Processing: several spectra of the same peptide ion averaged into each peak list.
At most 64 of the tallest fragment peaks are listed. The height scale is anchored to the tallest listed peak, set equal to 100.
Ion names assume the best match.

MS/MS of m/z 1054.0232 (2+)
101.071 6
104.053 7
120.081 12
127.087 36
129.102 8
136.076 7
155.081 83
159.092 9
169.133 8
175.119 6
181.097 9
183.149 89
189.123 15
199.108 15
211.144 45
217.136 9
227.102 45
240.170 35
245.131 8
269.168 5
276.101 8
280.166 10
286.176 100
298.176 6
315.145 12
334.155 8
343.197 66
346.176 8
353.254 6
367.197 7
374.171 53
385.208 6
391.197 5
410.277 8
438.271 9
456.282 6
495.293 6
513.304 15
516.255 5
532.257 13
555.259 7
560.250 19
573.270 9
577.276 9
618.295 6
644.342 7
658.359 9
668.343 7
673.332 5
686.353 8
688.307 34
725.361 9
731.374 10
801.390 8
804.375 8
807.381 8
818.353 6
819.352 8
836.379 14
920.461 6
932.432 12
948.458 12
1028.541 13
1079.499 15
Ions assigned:
y2 +IG: 189.123
y3 +P: 286.176
y4 +G: 343.197
y5 +L: 456.282
y6 +G: 513.304
y7 +M: 644.342
y8 +S: 731.374
y11 +PTV: 1028.541
b2 +LM: 245.131
b5 +PEF: 618.295
b6 +W: 804.375
b7 +Q: 932.432
b8 +F: 1079.499
a2: 217.136
internal SMG: 276.101
internal PTV-H2O: 280.166
internal PTV: 298.176
internal FPT: 346.176
internal PEF: 374.171
internal PTVS: 385.208
internal PTVSM: 516.255
internal PEFW: 560.250
internal PTVSMG: 573.270
internal PEFWQ: 688.307
immonium Q: 101.071
immonium M: 104.053
immonium F: 120.081
immonium W: 159.092
Putative peptide: LMPEFWQFPTVSMGLGPIG
Certainty: near certain
Runners-up: none in contention
Elemental formula: C100H147N21O25S2
Calculated monoisotopic mass: 2106.0318 Da
Share of listed intensity explained: 45%
Protein match: Pyruvate dehydrogenase E1 component (aceE, P0AFG8)
Residues: 183-201
Species: Escherichia coli
Residues the ladder does not order: L1-M2, P3-F5, P9-V11, I18-G19

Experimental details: Sample species: Escherichia coli. Spectra were acquired by HCD fragmentation.